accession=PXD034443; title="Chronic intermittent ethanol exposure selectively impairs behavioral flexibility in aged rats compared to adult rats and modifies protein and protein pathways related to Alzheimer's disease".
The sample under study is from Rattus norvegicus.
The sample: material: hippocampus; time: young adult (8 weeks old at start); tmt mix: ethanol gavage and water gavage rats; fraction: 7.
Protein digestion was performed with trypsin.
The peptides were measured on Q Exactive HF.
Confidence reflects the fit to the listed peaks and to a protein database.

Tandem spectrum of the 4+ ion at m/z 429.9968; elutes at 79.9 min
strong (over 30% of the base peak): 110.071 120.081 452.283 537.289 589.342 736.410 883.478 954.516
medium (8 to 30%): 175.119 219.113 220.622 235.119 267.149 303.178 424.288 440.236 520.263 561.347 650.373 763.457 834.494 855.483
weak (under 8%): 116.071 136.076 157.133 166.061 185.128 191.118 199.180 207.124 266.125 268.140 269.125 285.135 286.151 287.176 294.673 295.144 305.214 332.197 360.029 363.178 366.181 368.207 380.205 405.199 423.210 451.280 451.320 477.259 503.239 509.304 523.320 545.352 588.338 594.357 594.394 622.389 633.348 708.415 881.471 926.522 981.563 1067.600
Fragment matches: 110.071 (imm H); 120.081 (imm F); 157.133 (int AL-28); 175.119 (y(1)); 185.128 (int AL); 191.118 (int FA-28); 207.124 (int PH-28); 219.113 (int FA); 220.622 (y(3)(2+)); 235.119 (int PH); 266.125 (int HQ); 267.149 (int FF-28); 285.135 (int HF); 286.151 (y(2)-17); 295.144 (int FF); 303.178 (y(2)); 305.214 (tag ion); 332.197 (int FAL); 363.178 (int PHQ); 366.181 (int FFA); 423.210 (y(3)-17); 424.288 (a(1)); 440.236 (y(3)); 452.283 (b(1)); 503.239 (int HFFA); 520.263 (y(4)-17); 537.289 (y(4)); 561.347 (a(2)); 589.342 (b(2)); 633.348 (y(10)(2+)); 650.373 (y(5)); 708.415 (a(3)); 736.410 (b(3)); 763.457 (y(6)); 834.494 (y(7)); 855.483 (a(4)); 883.478 (b(4)); 926.522 (a(5)); 954.516 (b(5)); 981.563 (y(8)); 1067.600 (b(6))
Suggested sequence: [TMTpro]-FHFFALLPHQR, 99%
Bond coverage: 10 of 10; Order taken from the database: none